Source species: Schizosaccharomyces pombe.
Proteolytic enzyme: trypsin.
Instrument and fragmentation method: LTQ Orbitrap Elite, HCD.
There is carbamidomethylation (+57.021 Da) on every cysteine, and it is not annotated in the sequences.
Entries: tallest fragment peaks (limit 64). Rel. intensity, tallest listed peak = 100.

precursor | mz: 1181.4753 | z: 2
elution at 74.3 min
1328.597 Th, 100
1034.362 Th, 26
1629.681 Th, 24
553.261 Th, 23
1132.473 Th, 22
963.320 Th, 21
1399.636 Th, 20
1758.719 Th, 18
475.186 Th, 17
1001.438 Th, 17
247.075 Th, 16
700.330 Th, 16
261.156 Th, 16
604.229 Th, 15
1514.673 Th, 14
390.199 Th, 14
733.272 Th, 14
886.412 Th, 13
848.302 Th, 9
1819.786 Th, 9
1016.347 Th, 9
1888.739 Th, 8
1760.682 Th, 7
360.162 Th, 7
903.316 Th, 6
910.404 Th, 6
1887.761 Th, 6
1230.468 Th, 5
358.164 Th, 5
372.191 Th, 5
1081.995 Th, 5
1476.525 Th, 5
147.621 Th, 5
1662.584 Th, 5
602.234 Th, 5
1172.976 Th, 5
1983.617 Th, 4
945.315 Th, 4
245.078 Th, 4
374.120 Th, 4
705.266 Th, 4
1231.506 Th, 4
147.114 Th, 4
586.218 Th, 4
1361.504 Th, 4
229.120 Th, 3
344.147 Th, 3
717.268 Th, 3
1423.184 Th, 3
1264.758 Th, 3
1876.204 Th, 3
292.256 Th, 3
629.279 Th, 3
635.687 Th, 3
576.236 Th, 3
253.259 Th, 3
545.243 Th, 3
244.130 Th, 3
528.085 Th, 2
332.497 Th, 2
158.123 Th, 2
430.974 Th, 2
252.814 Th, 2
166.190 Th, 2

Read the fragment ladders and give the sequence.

With m/z 1181.4753 and charge 2+, the precursor has a neutral mass of 2360.936 Da.

y series from the C-terminal end, starting value H2O + H+ (19.018):
y1 147.114: +128.096 = K
y2 261.156: +114.042 = N
y3 390.199: +129.043 = E
y4 553.261: +163.062 = Y
y5 700.330: +147.069 = F
y6 886.412: +186.082 = W
y7 1001.438: +115.026 = D
y8 1132.473: +131.035 = M
y10 1328.597: +196.124 = maybe P + V; order not shown
y11 1399.636: +71.039 = A
y12 1514.673: +115.037 = D
y13 1629.681: +115.008 = D
y14 1758.719: +129.038 = E
y15 1887.761: +129.042 = E
Gap from the last y ion to MH+: 474.18 = a gap, not read here

b series, N-terminal end first, starting from the mass of a proton (1.007):
b2 247.075: +246.068 = maybe D + M; order not shown
b3 360.162: +113.087 = L/I
b4 475.186: +115.024 = D
b5 604.229: +129.043 = E
b6 733.272: +129.043 = E
b7 848.302: +115.030 = D
b8 963.320: +115.018 = D
b9 1034.362: +71.042 = A
b11 1230.468: +196.106 = maybe P + V; order not shown
b12 1361.504: +131.036 = M

Result: [246.068 Da]LDEEDDA[196.106 Da]MDWFYENK, incomplete where a mass is shown. I and L are not distinguished.

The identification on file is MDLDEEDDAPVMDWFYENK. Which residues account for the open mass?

246.068: MD, 246.067 by calculation
196.106: PV, 196.121 by calculation
Total: 2360.945 Da calculated, 2360.936 Da from the precursor.

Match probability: 99%
Peak annotations: {"147.114": "y1", "261.156": "y2", "390.199": "y3", "553.261": "y4", "700.330": "y5", "886.412": "y6", "1001.438": "y7", "1132.473": "y8", "1328.597": "y10", "1399.636": "y11", "1514.673": "y12", "1629.681": "y13", "1758.719": "y14", "1887.761": "y15", "247.075": "b2", "360.162": "b3", "475.186": "b4", "604.229": "b5", "733.272": "b6", "848.302": "b7", "963.320": "b8", "1034.362": "b9", "1230.468": "b11", "1361.504": "b12", "244.130": "y2-NH3", "372.191": "y3-H2O", "586.218": "b5-H2O", "945.315": "b8-H2O", "1016.347": "b9-H2O", "576.236": "a5", "1172.976": "precursor-NH3^2+", "229.120": "internal DL", "245.078": "internal DE", "344.147": "internal DLD", "374.120": "internal DEE", "629.279": "internal PVMDW"}